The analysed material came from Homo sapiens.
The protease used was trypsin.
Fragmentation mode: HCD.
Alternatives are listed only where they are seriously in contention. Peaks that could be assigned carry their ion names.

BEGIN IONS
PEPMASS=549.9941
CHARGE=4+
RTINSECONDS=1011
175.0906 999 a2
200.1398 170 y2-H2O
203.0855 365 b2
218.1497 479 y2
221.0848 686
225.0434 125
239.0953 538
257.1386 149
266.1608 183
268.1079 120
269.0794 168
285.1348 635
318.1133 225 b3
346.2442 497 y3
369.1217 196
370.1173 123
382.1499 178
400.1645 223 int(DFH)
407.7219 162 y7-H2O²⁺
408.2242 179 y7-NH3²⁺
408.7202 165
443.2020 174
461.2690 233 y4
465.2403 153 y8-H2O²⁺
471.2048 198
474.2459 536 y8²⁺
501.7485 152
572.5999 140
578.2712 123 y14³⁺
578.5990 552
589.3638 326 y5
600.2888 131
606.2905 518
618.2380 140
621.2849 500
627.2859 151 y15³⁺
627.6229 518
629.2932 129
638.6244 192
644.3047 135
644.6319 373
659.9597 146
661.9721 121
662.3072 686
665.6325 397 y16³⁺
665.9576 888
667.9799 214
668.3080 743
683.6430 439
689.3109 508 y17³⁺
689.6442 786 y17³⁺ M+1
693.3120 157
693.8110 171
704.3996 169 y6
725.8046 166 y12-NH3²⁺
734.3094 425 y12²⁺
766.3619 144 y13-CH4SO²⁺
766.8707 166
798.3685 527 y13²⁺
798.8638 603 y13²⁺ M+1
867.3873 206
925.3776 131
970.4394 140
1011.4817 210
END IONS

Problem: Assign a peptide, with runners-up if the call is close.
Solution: MADFHKEEM(ox)DDQDKDKAK (prob. 99%)

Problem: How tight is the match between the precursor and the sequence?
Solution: The m/z should be 549.9939 in theory, so the error is +0.4 ppm.

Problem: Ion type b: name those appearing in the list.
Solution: b2 and b3.